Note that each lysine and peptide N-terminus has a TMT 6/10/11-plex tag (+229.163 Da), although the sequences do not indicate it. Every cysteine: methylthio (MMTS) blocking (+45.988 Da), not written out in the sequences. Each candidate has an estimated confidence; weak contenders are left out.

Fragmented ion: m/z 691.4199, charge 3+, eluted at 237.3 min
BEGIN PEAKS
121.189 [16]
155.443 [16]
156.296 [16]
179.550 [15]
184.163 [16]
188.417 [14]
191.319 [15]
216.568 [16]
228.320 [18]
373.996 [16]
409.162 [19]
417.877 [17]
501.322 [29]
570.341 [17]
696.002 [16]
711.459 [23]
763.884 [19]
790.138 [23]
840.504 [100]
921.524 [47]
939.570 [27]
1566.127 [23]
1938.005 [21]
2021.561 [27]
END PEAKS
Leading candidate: GITPLEVVLPNTALHLR
Conf.: 0.90
Close rivals: -
Modifications: only the fixed ones; Chemical formula: C92[13C]4H163N24[15N]O25; Calculated mass: 2071.2356 Da; Precursor error: +1.1 ppm; Matched intensity: 40%; Bonds covered: 5 of 16; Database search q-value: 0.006; Observed mass: 2071.238 Da
Ions assigned: {"b3": 501.322, "b5": 711.459, "b6": 840.504, "y8": 921.524, "b7": 939.570}

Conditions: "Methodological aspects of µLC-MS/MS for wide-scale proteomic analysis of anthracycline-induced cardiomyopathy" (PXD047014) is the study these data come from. Sample species: Oryctolagus cuniculus. Experimental condition: strain: New Zealand White; material: left ventricular myocardium; tmt channels: daunorubicin-treated and saline control, 3 animals each. The proteins underwent trypsin digestion. MS instrument: Q Exactive | fragmentation: HCD.